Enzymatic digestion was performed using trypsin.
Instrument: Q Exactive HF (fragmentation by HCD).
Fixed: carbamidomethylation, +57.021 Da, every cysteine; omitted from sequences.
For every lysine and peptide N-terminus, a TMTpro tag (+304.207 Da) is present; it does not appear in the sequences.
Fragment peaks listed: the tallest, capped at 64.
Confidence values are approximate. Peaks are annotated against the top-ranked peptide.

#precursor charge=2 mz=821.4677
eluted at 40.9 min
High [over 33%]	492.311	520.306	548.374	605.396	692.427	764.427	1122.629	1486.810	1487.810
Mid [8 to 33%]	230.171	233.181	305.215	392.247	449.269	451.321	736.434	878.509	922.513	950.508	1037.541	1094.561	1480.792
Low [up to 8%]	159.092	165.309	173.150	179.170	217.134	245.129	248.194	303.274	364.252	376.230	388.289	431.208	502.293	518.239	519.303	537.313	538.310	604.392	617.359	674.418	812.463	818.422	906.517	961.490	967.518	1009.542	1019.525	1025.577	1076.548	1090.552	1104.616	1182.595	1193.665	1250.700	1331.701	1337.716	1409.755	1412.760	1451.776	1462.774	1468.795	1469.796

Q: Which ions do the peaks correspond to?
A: 451.321 y1 +K, 548.374 y2 +P, 605.396 y3 +G, 692.427 y4 +S, 878.509 y5 +W, 1025.577 y6 +F, 1122.629 y7 +P, 1193.665 y8 +A, 392.247 b1 +S, 449.269 b2 +G, 520.306 b3 +A, 617.359 b4 +P, 764.427 b5 +F, 950.508 b6 +W, 1037.541 b7 +S, 1094.561 b8 +G, 674.418 y4-18, 1104.616 y7-18, 502.293 b3-18, 1019.525 b7-18, 1076.548 b8-18, 364.252 a1, 492.311 a3, 736.434 a5, 922.513 a6, 1009.542 a7, 812.463 precursor-18^2, 217.134 int(PF-28), 245.129 int(PF), 431.208 int(PFW), 518.239 int(PFWS), 159.092 imm. W, 305.215 intact tag

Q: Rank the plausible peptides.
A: SGAPFWSGPK, 0.99